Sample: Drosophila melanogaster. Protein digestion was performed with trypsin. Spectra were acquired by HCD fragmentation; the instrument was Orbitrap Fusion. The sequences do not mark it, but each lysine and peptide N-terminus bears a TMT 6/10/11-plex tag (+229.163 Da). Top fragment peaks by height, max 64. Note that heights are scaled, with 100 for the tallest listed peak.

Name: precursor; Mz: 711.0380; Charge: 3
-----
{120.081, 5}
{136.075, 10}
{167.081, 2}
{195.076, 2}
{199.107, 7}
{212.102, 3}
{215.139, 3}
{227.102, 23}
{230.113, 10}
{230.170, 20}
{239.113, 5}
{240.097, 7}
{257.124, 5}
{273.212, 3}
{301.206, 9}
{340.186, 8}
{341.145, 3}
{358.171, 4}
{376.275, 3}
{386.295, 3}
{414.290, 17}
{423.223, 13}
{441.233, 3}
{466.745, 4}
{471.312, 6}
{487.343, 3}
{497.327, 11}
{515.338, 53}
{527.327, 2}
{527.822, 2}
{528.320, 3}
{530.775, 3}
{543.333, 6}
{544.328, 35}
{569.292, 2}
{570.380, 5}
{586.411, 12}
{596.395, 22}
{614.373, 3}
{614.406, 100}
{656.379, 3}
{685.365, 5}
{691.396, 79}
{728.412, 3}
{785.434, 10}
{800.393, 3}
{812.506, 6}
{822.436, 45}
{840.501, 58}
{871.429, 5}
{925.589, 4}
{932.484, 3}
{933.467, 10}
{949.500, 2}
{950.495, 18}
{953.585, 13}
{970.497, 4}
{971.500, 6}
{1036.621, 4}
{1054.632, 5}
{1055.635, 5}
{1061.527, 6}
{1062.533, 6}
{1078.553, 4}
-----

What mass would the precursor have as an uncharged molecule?
(m/z − 1.00728) × 3 = 2130.092 Da.

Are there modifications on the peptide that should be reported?
No, nothing to report.

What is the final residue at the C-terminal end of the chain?
That is arginine (R).

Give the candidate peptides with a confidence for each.
LAEANGYNVVADLFYSR
Match probability: 0.99

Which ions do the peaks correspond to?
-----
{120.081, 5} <imm F>
{136.075, 10} <imm Y>
{167.081, 2} <n/a>
{195.076, 2} <n/a>
{199.107, 7} <n/a>
{212.102, 3} <n/a>
{215.139, 3} <n/a>
{227.102, 23} <n/a>
{230.113, 10} <n/a>
{230.170, 20} <intact tag>
{239.113, 5} <n/a>
{240.097, 7} <n/a>
{257.124, 5} <n/a>
{273.212, 3} <n/a>
{301.206, 9} <n/a>
{340.186, 8} <n/a>
{341.145, 3} <n/a>
{358.171, 4} <n/a>
{376.275, 3} <n/a>
{386.295, 3} <a2>
{414.290, 17} <b2>
{423.223, 13} <n/a>
{441.233, 3} <n/a>
{466.745, 4} <n/a>
{471.312, 6} <n/a>
{487.343, 3} <n/a>
{497.327, 11} <n/a>
{515.338, 53} <a3>
{527.327, 2} <n/a>
{527.822, 2} <n/a>
{528.320, 3} <n/a>
{530.775, 3} <n/a>
{543.333, 6} <b3>
{544.328, 35} <n/a>
{569.292, 2} <n/a>
{570.380, 5} <n/a>
{586.411, 12} <n/a>
{596.395, 22} <n/a>
{614.373, 3} <b4>
{614.406, 100} <n/a>
{656.379, 3} <n/a>
{685.365, 5} <y5>
{691.396, 79} <n/a>
{728.412, 3} <b5>
{785.434, 10} <b6>
{800.393, 3} <y6>
{812.506, 6} <n/a>
{822.436, 45} <n/a>
{840.501, 58} <n/a>
{871.429, 5} <y7>
{925.589, 4} <n/a>
{932.484, 3} <n/a>
{933.467, 10} <n/a>
{949.500, 2} <n/a>
{950.495, 18} <n/a>
{953.585, 13} <n/a>
{970.497, 4} <y8>
{971.500, 6} <n/a>
{1036.621, 4} <n/a>
{1054.632, 5} <n/a>
{1055.635, 5} <n/a>
{1061.527, 6} <n/a>
{1062.533, 6} <b8>
{1078.553, 4} <n/a>
-----

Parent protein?
S-adenosylmethionine decarboxylase proenzyme (SamDC, P91931), residues 95 to 111.